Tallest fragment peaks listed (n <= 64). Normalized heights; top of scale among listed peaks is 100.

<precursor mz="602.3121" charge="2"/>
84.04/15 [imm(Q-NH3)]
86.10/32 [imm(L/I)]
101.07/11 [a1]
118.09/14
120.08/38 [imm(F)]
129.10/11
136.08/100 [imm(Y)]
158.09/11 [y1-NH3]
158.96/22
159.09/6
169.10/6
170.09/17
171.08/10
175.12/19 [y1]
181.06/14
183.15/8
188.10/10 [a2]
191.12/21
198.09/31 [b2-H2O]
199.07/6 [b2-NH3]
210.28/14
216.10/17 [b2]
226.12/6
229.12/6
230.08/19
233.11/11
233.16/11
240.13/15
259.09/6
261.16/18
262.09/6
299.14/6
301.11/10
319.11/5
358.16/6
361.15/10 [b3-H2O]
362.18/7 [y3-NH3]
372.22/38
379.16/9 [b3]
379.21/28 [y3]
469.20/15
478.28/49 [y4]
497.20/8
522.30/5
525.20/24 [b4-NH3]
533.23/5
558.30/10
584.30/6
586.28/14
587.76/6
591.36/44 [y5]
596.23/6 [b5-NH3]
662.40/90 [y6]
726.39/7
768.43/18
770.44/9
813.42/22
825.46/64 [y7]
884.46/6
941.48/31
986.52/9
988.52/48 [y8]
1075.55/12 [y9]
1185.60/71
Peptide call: QSYYAIVFGR
ID confidence: 0.99
Other candidates: n/a
Theoretical neutral mass: 1202.6084 Da; Precursor error: +1.0 ppm; Matched intensity: 55%; Backbone bonds with an ion: 8 of 9; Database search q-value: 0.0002; Protein match: Glycosyltransferase 2-like domain-containing protein (NVIE_016690, A0A060HRZ9); Order taken from the database: F8-G9

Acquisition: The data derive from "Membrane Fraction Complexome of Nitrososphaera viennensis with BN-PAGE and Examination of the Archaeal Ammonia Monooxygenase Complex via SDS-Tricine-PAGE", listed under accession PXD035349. Sample source (organism): Nitrososphaera viennensis EN76. Conditions of this sample: strain: EN76; material: membrane fraction; medium: freshwater medium with ammonium chloride and pyruvate; setting: continuous bioreactor culture; extract: n-dodecyl-beta-D-maltoside solubilised membrane proteins, gel bands. Digested with trypsin. What were the spectra measured on? Q Exactive HF. The software merged each recognised isotope cluster into one peak at charge 1.